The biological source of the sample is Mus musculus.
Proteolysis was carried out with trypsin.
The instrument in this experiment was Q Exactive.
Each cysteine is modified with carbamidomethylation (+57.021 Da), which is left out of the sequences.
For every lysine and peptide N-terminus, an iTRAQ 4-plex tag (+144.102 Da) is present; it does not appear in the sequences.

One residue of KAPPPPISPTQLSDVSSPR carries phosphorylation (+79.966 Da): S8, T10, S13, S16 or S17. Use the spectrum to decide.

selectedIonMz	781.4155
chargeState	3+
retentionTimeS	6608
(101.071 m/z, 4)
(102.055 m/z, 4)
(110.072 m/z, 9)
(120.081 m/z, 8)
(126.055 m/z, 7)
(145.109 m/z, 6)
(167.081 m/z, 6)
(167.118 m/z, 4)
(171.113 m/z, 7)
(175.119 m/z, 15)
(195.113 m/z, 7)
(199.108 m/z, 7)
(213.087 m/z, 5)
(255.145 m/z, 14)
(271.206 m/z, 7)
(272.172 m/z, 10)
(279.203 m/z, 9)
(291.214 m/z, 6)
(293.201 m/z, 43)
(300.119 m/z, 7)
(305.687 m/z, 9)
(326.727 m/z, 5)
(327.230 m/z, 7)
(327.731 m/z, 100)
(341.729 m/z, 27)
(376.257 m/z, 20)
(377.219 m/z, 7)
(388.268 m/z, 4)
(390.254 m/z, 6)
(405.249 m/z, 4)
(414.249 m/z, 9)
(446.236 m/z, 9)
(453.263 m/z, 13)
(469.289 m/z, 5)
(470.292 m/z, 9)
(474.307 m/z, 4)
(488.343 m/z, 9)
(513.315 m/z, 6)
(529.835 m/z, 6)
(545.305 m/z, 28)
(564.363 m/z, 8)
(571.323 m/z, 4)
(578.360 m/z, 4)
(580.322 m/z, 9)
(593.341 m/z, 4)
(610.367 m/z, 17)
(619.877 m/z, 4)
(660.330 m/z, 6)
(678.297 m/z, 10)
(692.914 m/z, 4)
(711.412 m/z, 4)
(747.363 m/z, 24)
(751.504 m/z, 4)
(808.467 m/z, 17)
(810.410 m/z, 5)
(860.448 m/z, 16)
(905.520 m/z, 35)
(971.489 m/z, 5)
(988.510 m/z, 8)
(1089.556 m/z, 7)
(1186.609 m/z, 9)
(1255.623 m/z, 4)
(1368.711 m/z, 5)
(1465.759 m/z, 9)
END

Supporting ion data: y10 at 1089.556 and y11 at 1186.609. Fit: S8, not T10. It is S8, and not S13, that fits y7 at 747.363, y8 at 860.448 and y11 at 1186.609. What is seen for y5 at 545.305, y7 at 747.363 and y8 at 860.448 fits S8 and does not fit S16. Site = S8; peptide = KAPPPPIS(+79.97)PTQLSDVSSPR.

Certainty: 0.99
Assigned peaks:
* 101.071 = imm. Q
* 145.109 = tag ion
* 175.119 = y1
* 255.145 = y2-NH3
* 272.172 = y2
* 293.201 = b3^2
* 341.729 = b4^2
* 390.254 = b5^2
* 405.249 = int PPPI
* 446.236 = y4
* 488.343 = b2
* 529.835 = b8-H3PO4^2
* 545.305 = y5
* 578.360 = b9-H3PO4^2
* 660.330 = y6
* 692.914 = b11-H3PO4^2
* 747.363 = y7
* 860.448 = y8
* 988.510 = y9
* 1089.556 = y10
* 1186.609 = y11
* 1255.623 = y12-H3PO4
* 1368.711 = y13-H3PO4
* 1465.759 = b11-NH3